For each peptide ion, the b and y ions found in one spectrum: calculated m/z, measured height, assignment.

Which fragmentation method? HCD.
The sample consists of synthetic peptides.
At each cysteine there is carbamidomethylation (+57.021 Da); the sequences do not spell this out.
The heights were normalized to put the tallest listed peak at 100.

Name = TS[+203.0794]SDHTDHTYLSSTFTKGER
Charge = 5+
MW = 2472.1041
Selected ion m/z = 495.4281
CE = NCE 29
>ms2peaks
175.119 32 "y1", 245.143 5 "y4++", 295.666 23 "y5++", 361.183 83 "y3", 369.201 17 "y6++"
419.725 15 "y7++", 430.223 4 "y11+++", 463.241 31 "y8++", 489.278 71 "y4", 506.757 74 "y9++"
509.591 13 "y13+++", 563.299 90 "y10++", 581.616 14 "y15+++", 590.326 82 "y5", 627.303 53 "y16+++"
644.830 73 "y11++", 665.645 14 "y17+++", 694.656 93 "y18+++", 723.991 100 "b18+++", 737.394 47 "y6"
763.884 6 "y13++", 838.442 26 "y7", 871.921 15 "y15++", 925.474 34 "y8", 1012.506 77 "y9"
1125.590 34 "y10", 1288.653 6 "y11"

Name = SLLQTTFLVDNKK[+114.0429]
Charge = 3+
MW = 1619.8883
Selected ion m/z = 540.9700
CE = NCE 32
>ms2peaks
201.123 49 "b2", 261.156 19 "y1", 309.664 2 "y4++", 314.207 10 "b3", 359.198 5 "y5++"
389.251 19 "y2", 415.740 2 "y6++", 442.266 5 "b4", 489.274 2 "y7++", 503.294 40 "y3"
543.314 2 "b5", 590.322 4 "y9++", 618.321 100 "y4", 644.361 6 "b6", 710.893 3 "y11++"
717.389 87 "y5", 791.430 5 "b7", 830.473 36 "y6", 904.514 2 "b8", 977.541 18 "y7"
1078.589 11 "y8", 1179.637 15 "y9"

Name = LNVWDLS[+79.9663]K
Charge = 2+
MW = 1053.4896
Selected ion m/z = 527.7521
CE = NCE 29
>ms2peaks
147.113 17 "y1", 228.134 100 "b2", 327.203 10 "b3", 542.222 11 "y4", 728.302 26 "y5"
827.370 37 "y6", 941.413 16 "y7"

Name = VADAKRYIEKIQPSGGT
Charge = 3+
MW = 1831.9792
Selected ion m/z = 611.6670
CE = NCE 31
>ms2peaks
120.066 67 "y1", 171.113 39 "b2", 177.087 15 "y2", 234.108 2 "y3", 286.140 17 "b3"
321.140 5 "y4", 357.177 4 "b4", 418.193 69 "y5", 459.264 3 "b8++", 523.785 4 "b9++"
546.252 7 "y6", 587.833 9 "b10++", 644.375 16 "b11++", 674.865 6 "y12++", 708.404 65 "b12++"
738.912 10 "y13++", 756.930 10 "b13++", 774.431 30 "y14++", 787.431 6 "y8", 800.446 26 "b14++"
804.436 4 "b7", 828.957 25 "b15++", 831.944 100 "y15++", 857.468 37 "b16++", 867.463 79 "y16++"
916.473 7 "y9"

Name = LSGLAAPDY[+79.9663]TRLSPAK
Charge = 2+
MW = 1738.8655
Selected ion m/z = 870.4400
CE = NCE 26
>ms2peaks
147.113 2 "y1", 201.123 2 "b2", 258.145 8 "b3", 315.203 8 "y3", 371.229 5 "b4"
402.235 3 "y4", 442.266 12 "b5", 513.303 25 "b6", 614.292 19 "y10++", 649.811 26 "y11++"
685.329 20 "y12++", 741.871 5 "y13++", 770.382 15 "y14++", 772.468 2 "y7", 797.387 3 "b15++"
813.898 8 "y15++", 1015.497 5 "y8", 1227.577 100 "y10", 1298.614 26 "y11", 1338.645 2 "b12"
1369.651 15 "y12", 1425.677 4 "b13"

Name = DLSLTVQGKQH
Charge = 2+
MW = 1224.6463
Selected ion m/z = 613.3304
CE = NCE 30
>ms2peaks
156.077 48 "y1", 229.118 51 "b2", 284.135 6 "y2", 316.150 65 "b3", 348.693 5 "y6++"
399.217 18 "y7++", 412.230 12 "y3", 429.234 8 "b4", 455.759 28 "y8++", 469.252 48 "y4"
499.275 77 "y9++", 530.282 17 "b5", 555.817 15 "y10++", 597.310 36 "y5", 629.350 3 "b6"
696.379 58 "y6", 757.409 2 "b7", 797.426 100 "y7", 814.430 1 "b8", 910.510 24 "y8"
997.543 39 "y9", 1070.584 14 "b10"

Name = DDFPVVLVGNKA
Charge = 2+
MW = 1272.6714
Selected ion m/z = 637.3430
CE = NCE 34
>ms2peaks
218.150 24 "y2", 231.061 61 "b2", 332.193 12 "y3", 378.130 17 "b3", 389.214 63 "y4"
448.782 43 "y9++", 475.182 18 "b4", 488.283 55 "y5", 522.316 6 "y10++", 574.251 8 "b5"
601.367 62 "y6", 673.319 6 "b6", 700.435 71 "y7", 799.504 34 "y8", 896.556 100 "y9"
1043.625 4 "y10"

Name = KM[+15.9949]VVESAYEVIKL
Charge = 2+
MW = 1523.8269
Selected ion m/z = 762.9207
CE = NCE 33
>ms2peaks
132.102 14 "y1", 260.197 100 "y2", 276.138 18 "b2", 373.281 20 "y3", 375.206 16 "b3"
472.349 7 "y4", 474.274 9 "b4", 603.317 18 "b5", 690.349 7 "b6", 697.373 11 "b12++"
761.386 30 "b7", 922.524 11 "y8", 924.450 14 "b8", 1051.567 14 "y9", 1053.492 39 "b9"
1150.635 11 "y10", 1152.561 23 "b10", 1249.704 9 "y11", 1265.645 9 "b11"

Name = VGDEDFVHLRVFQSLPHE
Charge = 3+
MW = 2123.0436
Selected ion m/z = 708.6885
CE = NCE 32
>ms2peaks
148.060 4 "y1", 157.097 16 "b2", 272.124 21 "b3", 285.119 28 "y2", 382.172 100 "y3"
401.167 6 "b4", 495.256 7 "y4", 516.194 6 "b5", 582.288 6 "y5", 584.791 7 "b10++"
613.338 12 "y10++", 634.325 4 "b11++", 663.262 5 "b6", 681.867 33 "y11++", 731.402 18 "y12++"
771.889 9 "b13++", 804.936 19 "y13++", 815.405 13 "b14++", 862.449 20 "y14++", 926.971 12 "y15++"
984.484 15 "y16++", 1012.995 44 "y17++", 1225.669 4 "y10"

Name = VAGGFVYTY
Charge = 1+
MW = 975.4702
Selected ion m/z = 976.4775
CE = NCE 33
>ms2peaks
171.113 5 "b2", 182.081 4 "y1", 228.134 3 "b3", 283.129 20 "y2", 285.156 17 "b4"
432.224 100 "b5", 446.192 4 "y3", 531.293 19 "b6", 694.356 4 "b7"

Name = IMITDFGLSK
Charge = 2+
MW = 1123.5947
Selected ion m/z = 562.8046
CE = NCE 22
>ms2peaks
147.113 2 "y1", 234.145 2 "y2", 245.132 57 "b2", 358.216 8 "b3", 440.742 9 "y8++"
459.264 2 "b4", 506.263 5 "y9++", 551.319 4 "y5", 666.346 7 "y6", 767.393 41 "y7"
880.477 100 "y8", 1011.518 17 "y9"

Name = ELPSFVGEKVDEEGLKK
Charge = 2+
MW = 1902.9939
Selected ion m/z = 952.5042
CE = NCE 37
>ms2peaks
147.113 21 "y1", 243.134 24 "b2", 275.208 51 "y2", 340.187 4 "b3", 388.292 4 "y3"
427.219 3 "b4", 445.313 31 "y4", 523.298 5 "y9++", 574.356 22 "y5", 616.330 13 "y11++"
665.864 12 "y12++", 673.356 4 "b6", 703.398 33 "y6", 739.398 15 "y13++", 782.914 11 "y14++"
818.425 35 "y7", 831.441 57 "y15++", 917.494 37 "y8", 1045.589 28 "y9", 1086.583 4 "b10"
1174.631 11 "y10", 1201.610 4 "b11", 1231.653 100 "y11", 1330.721 37 "y12", 1477.790 12 "y13"
1564.822 17 "y14", 1661.875 16 "y15"

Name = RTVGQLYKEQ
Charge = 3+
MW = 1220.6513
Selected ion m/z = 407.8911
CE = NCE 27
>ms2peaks
147.076 7 "y1", 207.627 3 "b4++", 258.156 14 "b2", 271.656 5 "b5++", 276.119 10 "y2"
284.142 8 "y4++", 340.684 4 "y5++", 357.224 43 "b3", 404.214 42 "y3", 414.246 59 "b4"
538.298 3 "b9++", 542.305 100 "b5", 567.277 86 "y4", 655.389 11 "b6", 680.361 28 "y5"
818.452 2 "b7"

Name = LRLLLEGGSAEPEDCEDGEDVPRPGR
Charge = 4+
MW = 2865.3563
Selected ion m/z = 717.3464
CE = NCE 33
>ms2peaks
175.119 10 "y1", 270.192 4 "b2", 291.677 3 "y5++", 329.193 11 "y3", 341.211 25 "y6++"
383.277 2 "b3", 398.725 2 "y7++", 463.246 2 "y8++", 470.285 2 "b9++", 491.757 43 "y9++"
496.361 8 "b4", 549.270 17 "y10++", 576.581 42 "y15+++", 582.347 12 "y5", 609.445 14 "b5"
613.792 14 "y11++", 681.415 20 "y6", 693.807 41 "y12++", 738.487 23 "b6", 751.320 41 "y13++"
795.509 2 "b7", 796.442 2 "y7", 815.842 17 "y14++", 852.530 15 "b8", 864.368 100 "y15++"
925.485 2 "y8", 928.889 5 "y16++", 939.562 17 "b9", 1010.599 19 "b10", 1139.642 39 "b11"